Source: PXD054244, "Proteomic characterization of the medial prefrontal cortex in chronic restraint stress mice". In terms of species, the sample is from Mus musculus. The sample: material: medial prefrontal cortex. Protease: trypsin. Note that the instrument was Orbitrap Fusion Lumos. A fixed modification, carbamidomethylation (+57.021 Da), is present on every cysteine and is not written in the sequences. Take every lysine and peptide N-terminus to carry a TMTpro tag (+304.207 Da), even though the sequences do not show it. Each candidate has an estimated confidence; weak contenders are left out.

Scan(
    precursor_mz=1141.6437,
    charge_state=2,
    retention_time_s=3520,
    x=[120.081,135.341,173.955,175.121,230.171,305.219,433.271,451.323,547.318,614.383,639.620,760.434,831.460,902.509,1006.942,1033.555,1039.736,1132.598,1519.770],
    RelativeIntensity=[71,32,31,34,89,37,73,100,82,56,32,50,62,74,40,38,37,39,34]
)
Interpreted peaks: 451.32 -> y1, 614.38 -> y2, 433.27 -> b1, 547.32 -> b2, 760.43 -> b4, 831.46 -> b5, 902.51 -> b6, 1033.56 -> b7, 1132.60 -> b8, 120.08 -> immonium F
Plausible peptides: {"QNVNAAMVFEFLYK": "90%"}
Mods: only the fixed ones; Calculated monoisotopic mass: 2281.2426 Da; Precursor mass error: +13.2 ppm; Bond coverage: 9 of 13; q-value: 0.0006; Protein match: AP-2 complex subunit mu (Ap2m1, P84091); Precursor neutral mass: 2281.273 Da; Order not shown by the fragments: V3-N4, F9-L12